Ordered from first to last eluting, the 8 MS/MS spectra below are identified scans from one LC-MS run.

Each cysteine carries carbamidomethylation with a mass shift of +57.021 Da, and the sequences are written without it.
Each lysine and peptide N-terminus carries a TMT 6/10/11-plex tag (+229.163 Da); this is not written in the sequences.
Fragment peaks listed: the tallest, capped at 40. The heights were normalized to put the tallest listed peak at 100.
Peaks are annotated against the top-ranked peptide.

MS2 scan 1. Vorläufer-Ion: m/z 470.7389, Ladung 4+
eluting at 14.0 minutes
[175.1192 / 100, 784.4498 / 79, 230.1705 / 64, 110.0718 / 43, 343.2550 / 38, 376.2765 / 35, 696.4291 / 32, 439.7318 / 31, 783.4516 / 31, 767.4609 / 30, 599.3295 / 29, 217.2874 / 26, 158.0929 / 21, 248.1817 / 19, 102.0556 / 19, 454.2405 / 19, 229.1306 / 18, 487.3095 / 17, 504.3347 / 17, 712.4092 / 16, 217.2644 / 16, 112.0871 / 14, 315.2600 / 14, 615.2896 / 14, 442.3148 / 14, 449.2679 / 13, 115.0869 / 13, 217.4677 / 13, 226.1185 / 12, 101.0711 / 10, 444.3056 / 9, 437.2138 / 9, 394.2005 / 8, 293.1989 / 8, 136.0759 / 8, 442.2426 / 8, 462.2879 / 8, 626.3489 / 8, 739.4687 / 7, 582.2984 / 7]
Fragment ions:
m/z 101.0711: Imm-Q
m/z 102.0556: Imm-E
m/z 110.0718: Imm-H
m/z 230.1705: cleaved tag
m/z 376.2765: y1
m/z 487.3095: y2-17
m/z 504.3347: y2
m/z 615.2896: b8^2+
Plausible peptides:
* M[+15.9949]EELHSQEM[+15.9949]QK [90%]
Elemental formula: C72[13C]8H132N18[15N]2O27S2 | Intensity explained: 24% | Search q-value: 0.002 | Precursor neutral mass: 1878.926 Da | Residues whose order the peaks leave open: M1-E8

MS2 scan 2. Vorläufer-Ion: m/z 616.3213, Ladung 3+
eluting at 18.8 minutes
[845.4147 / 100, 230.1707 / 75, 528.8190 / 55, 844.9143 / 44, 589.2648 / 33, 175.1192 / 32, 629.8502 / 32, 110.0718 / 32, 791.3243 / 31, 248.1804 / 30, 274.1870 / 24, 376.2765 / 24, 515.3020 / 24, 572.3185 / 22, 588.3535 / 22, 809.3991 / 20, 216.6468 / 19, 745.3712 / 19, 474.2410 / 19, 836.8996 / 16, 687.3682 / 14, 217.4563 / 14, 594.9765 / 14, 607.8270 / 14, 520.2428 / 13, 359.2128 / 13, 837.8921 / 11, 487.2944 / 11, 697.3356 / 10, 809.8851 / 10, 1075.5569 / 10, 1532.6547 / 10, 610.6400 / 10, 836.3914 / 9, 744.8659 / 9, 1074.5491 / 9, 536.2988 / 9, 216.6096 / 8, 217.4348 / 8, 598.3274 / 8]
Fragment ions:
m/z 230.1707: cleaved tag
m/z 359.2128: b1
m/z 376.2765: y1
m/z 474.2410: b2
m/z 528.8190: y4^2+
m/z 536.2988: y2
m/z 589.2648: b3
m/z 610.6400: precursor-17^3+
m/z 629.8502: y6^2+
m/z 687.3682: y7^2+
m/z 744.8659: y8^2+
m/z 791.3243: b5
Plausible peptides:
* EDDSDKYCK [99%]
Elemental formula: C70[13C]12H130N15[15N]3O27S | Intensity explained: 36% | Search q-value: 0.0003 | Protein match: Glycogen debranching enzyme (Agl, A6HVA9) | Precursor neutral mass: 1845.942 Da | Residues whose order the peaks leave open: S4-D5, K6-Y7

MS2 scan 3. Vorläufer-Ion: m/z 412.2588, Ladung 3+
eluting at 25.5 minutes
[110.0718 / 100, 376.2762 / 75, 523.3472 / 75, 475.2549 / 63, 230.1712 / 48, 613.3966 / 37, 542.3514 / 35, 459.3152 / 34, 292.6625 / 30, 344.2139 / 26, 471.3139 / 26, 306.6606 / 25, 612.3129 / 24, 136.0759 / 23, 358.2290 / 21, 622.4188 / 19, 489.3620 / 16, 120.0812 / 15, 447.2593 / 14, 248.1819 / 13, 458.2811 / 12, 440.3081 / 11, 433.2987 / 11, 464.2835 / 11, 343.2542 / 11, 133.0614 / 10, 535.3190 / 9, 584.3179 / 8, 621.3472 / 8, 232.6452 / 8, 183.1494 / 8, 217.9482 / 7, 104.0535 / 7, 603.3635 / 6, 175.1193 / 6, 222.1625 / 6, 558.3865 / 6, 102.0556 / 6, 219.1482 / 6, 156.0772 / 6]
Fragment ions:
m/z 104.0535: Imm-M
m/z 230.1712: cleaved tag
m/z 358.2290: b1
m/z 376.2762: y1
m/z 459.3152: y2-64
m/z 471.3139: b2
m/z 542.3514: b3
m/z 558.3865: y3-64
Plausible peptides:
* QIAAVM[+15.9949]K [99%]
Elemental formula: C49[13C]8H101N11[15N]2O14S | Intensity explained: 29% | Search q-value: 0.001 | Protein match: Aspartate aminotransferase, cytoplasmic (Got1, P13221) | Precursor neutral mass: 1233.755 Da | Residues whose order the peaks leave open: A4-M6

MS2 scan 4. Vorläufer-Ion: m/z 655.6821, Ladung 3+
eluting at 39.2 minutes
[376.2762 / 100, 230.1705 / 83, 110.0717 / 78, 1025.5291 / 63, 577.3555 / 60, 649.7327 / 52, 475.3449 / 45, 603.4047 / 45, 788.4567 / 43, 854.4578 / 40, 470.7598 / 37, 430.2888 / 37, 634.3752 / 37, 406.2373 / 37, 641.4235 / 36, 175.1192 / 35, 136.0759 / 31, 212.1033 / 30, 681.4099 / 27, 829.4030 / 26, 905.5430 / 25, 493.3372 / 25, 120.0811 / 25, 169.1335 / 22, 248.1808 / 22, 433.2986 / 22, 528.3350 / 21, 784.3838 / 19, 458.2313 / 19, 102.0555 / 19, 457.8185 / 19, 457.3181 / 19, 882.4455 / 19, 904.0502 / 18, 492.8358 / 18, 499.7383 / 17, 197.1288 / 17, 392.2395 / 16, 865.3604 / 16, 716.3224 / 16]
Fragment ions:
m/z 102.0555: Imm-E
m/z 110.0717: Imm-H
m/z 120.0811: Imm-F
m/z 175.1192: y1
m/z 230.1705: cleaved tag
m/z 406.2373: b5^2+
m/z 458.2313: y4
m/z 470.7598: b6^2+
m/z 577.3555: b3
m/z 716.3224: y6
m/z 829.4030: y7
m/z 1025.5291: y9
Plausible peptides:
* IFSPHEPVLEEPADR [95%]
Elemental formula: C86[13C]4H138N21[15N]O27 | Intensity explained: 37% | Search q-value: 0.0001 | Protein match: Adenosine deaminase, RNA-specific, B1 (Adarb1, A0A0G2JUX0) | Precursor neutral mass: 1964.024 Da | Residues whose order the peaks leave open: I1-S3, P4-H5, P7-V8, P12-D14
Likely interfering peptide: GQILM[+15.9949]PNIGYGSNK (3+), giving y1 376.2762, b3 528.3350, y4 634.3752, b4 641.4235, b5 788.4567, y6 854.4578

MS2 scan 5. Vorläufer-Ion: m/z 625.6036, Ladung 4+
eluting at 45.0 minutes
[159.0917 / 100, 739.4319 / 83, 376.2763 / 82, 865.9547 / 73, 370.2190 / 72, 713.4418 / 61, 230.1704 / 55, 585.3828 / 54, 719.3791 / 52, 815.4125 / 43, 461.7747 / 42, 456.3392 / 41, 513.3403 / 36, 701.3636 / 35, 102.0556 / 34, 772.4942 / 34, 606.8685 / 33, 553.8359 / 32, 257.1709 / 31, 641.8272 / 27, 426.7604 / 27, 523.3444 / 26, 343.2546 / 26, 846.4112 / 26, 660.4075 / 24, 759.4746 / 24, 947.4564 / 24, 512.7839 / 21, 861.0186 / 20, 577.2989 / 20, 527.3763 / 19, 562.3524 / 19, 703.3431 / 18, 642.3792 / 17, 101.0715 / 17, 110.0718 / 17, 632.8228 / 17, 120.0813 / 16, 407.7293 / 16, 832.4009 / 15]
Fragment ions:
m/z 102.0556: Imm-E
m/z 110.0718: Imm-H
m/z 120.0813: Imm-F
m/z 230.1704: cleaved tag
m/z 376.2763: y1
m/z 523.3444: y2
m/z 606.8685: y9^2+
m/z 660.4075: y3
m/z 701.3636: b5-18
m/z 719.3791: b5
m/z 759.4746: y4
Plausible peptides:
* ATSETLAADPTPAATIVHFK [90%]
Elemental formula: C107[13C]8H185N25[15N]2O34 | Intensity explained: 28% | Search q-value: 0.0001 | Precursor neutral mass: 2498.385 Da | Residues whose order the peaks leave open: A1-T5, L6-T11, P12-I16
Likely interfering peptide: LLEQWEKDDDIEEGDLPEHK (5+), giving b2 456.3392, b3 585.3828, y3 642.3792, b4 713.4418, y4 739.4319

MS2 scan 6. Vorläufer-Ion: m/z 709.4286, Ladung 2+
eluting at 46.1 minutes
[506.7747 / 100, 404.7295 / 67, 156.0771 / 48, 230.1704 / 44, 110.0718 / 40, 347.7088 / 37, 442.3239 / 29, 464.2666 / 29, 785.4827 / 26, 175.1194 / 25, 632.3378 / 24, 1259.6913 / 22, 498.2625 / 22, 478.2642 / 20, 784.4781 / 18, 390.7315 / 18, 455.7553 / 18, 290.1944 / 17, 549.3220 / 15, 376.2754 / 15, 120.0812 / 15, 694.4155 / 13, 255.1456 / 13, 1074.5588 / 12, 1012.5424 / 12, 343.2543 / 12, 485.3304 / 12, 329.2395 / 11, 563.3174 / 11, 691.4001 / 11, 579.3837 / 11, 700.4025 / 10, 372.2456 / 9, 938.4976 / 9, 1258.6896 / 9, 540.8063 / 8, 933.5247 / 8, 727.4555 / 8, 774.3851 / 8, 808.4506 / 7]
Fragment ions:
m/z 230.1704: cleaved tag
m/z 372.2456: b2
m/z 376.2754: y1
m/z 485.3304: b3
m/z 691.4001: y3
m/z 727.4555: b5
m/z 933.5247: y5
Plausible peptides:
* AAILEWEK [90%]
Elemental formula: C61[13C]8H110N12[15N]2O17 | Intensity explained: 13% | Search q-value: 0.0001 | Precursor neutral mass: 1416.843 Da | Residues whose order the peaks leave open: A1-A2, L4-E5, W6-E7

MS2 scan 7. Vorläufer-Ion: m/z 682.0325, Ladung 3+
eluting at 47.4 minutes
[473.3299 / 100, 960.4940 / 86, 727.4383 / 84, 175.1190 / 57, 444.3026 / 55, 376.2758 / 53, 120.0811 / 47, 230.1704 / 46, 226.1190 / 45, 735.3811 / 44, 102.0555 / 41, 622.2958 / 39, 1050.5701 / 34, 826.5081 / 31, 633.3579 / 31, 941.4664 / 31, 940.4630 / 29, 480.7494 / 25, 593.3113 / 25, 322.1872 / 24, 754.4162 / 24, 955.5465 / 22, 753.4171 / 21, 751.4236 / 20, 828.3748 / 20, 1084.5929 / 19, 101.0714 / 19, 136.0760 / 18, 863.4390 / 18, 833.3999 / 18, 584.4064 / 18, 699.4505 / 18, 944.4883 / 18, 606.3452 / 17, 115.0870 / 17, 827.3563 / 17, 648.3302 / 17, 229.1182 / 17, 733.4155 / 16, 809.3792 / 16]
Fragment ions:
m/z 101.0714: Imm-Q
m/z 102.0555: Imm-E
m/z 175.1190: y1
m/z 230.1704: cleaved tag
m/z 444.3026: b2
m/z 480.7494: y8^2+
m/z 622.2958: y5
m/z 727.4383: b4
m/z 735.3811: y6
m/z 826.5081: b5
m/z 863.4390: y7
m/z 955.5465: b6
m/z 960.4940: y8
m/z 1084.5929: b7
Plausible peptides:
* TLPWVEEPQLSCTVR [99%]
Elemental formula: C88[13C]4H147N22[15N]O27S | Intensity explained: 45% | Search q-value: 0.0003 | Protein match: C-type lectin domain family 14 member A (Clec14a, F7FMP6) | Precursor neutral mass: 2043.076 Da | Residues whose order the peaks leave open: T1-L2, P3-W4, S11-V14

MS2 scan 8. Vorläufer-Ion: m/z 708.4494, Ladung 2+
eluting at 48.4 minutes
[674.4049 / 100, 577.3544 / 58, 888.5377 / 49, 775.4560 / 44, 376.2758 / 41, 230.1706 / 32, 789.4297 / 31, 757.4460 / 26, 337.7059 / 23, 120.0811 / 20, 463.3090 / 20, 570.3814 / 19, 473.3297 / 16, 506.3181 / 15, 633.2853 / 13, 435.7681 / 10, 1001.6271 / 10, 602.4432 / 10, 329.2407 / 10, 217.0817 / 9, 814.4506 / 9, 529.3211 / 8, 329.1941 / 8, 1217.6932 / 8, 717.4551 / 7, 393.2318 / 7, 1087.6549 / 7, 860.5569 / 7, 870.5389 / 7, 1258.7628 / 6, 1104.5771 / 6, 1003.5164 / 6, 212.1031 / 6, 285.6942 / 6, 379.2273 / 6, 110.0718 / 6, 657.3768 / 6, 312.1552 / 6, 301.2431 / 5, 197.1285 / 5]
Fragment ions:
m/z 230.1706: cleaved tag
m/z 301.2431: a1
m/z 329.2407: b1
m/z 376.2758: y1
m/z 529.3211: b3
m/z 602.4432: y3
m/z 814.4506: b6
m/z 1087.6549: y8
Plausible peptides:
* VAEVADLLK [90%]
Elemental formula: C59[13C]8H116N12[15N]2O18 | Intensity explained: 18% | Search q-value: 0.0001 | Protein match: DNA mismatch repair protein (Msh6, D4A0U9) | Precursor neutral mass: 1414.884 Da | Residues whose order the peaks leave open: A2-E3, V4-D6

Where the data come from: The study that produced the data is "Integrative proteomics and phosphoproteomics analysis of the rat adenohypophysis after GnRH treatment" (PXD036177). Sample species: Rattus norvegicus. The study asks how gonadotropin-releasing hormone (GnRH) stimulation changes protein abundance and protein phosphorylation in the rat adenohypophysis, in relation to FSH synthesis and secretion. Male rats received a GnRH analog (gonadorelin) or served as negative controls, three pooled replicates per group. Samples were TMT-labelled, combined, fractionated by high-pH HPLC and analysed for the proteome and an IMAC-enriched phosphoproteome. Conditions of this sample: material: adenohypophysis; multiplexed conditions: negative control and GnRH (gonadorelin) treated. Peptides were produced with trypsin as the protease. Mass spectrometer Q Exactive HF, fragmentation HCD.